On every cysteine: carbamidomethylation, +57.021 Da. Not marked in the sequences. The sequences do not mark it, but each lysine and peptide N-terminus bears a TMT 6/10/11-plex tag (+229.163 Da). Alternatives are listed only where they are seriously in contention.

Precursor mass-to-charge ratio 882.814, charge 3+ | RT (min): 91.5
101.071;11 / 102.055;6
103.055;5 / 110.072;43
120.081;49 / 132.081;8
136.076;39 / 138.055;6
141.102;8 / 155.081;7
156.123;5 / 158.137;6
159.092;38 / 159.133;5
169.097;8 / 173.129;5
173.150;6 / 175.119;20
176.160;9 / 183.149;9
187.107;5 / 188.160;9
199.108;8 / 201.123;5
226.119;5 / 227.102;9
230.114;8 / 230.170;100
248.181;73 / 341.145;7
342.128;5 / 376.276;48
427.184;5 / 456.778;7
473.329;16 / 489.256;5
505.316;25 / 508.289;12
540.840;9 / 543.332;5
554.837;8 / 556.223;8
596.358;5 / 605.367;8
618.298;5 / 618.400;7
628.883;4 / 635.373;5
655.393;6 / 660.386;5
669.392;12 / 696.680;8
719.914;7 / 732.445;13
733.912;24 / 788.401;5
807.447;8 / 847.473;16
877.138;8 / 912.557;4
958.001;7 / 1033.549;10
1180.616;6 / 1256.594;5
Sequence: VREQLGPVTQEFWDNLEK (0.99)
Modifications: only the fixed ones; Monoisotopic mass: 2645.4219 Da; Matched intensity: 50%; Bonds covered: 11 of 17; Stretches of unproven order: V1-G6, P7-V8
Interpreted peaks:
230.170: tag ion
120.081: imm F
376.276: y1
159.092: imm W
505.316: y2
733.912: b11^2
847.473: y5
732.445: y4
669.392: b10^2
101.071: imm Q
1033.549: y6
877.138: precursor-NH3^3
807.447: b12^2
554.837: b8^2
605.367: b9^2
456.778: b6^2
958.001: b14^2
618.400: y3
1180.616: y7
102.055: imm E
596.358: b9-H2O^2
660.386: b10-H2O^2
912.557: b6

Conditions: The biological source of the sample is Bos taurus. BCA protein assay; 35 µg protein reduced (DTT), alkylated (IAA), acetone-precipitated, trypsin-digested; TMT sixplex labelling with pooled internal standard; DDA LC-MS/MS on Q Exactive. Experimental condition: material: serum. The peptides result from digestion with trypsin. Instrument used: Q Exactive.